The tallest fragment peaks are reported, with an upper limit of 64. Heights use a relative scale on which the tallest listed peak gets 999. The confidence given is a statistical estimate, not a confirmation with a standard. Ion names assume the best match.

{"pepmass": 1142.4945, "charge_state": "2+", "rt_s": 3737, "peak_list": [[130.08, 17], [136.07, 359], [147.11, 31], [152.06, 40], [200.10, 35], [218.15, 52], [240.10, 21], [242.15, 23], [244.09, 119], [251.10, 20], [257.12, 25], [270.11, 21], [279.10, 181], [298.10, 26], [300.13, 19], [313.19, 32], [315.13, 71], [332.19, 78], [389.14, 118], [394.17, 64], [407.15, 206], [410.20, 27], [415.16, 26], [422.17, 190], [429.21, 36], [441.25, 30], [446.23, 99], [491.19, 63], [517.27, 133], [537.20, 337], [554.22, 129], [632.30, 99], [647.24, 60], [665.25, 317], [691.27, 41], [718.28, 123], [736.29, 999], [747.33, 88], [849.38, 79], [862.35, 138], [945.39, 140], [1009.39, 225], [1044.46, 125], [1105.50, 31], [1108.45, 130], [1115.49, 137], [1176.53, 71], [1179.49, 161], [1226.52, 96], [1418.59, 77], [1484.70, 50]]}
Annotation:
147.11 y1
218.15 y2
332.19 y3
446.23 y4
517.27 y5
632.30 y6
747.33 y7
862.35 y8
1009.39 y9
1108.45 y10
1179.49 y11
422.17 b3
537.20 b4
665.25 b5
736.29 b6
849.38 b7
1105.50 b9
1176.53 b10
130.08 y1-17
429.21 y4-17
945.39 y9-64
1044.46 y10-64
1115.49 y11-64
1418.59 y13-17
1484.70 y14-64
647.24 b5-18
718.28 b6-18
394.17 a3
200.10 QA internal
242.15 LQ internal
244.09 DQ internal
251.10 YD-28 internal
257.12 QQ internal
279.10 YD internal
300.13 ANN internal
313.19 QAL internal
315.13 DQA internal
407.15 YDQ internal
441.25 QALQ internal
554.22 FYDQ internal
136.07 Imm-Y
Ranking:
#1 (pyro)-QFYDQALQQAVM(ox)DDDANNAK | 99%
Formula: C96H142N26O37S
Monoisotopic mass: 2282.9750 Da
Share of listed intensity explained: 92%
Protein's organism: Mus musculus
Observed mass: 2282.974 Da
Order not fixed by the main ion series: Q1-Y3

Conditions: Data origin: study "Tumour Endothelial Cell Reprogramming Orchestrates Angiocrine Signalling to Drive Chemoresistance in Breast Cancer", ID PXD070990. The origin of the sample is Mus musculus. Recorded for this sample: strain: MMTV-PyMT tumour-derived cancer cells; material: cultured tumour epithelial cells; time: 2 days; extract: phosphopeptides (TiO2 enrichment). Protease used: trypsin. MS used: Q Exactive.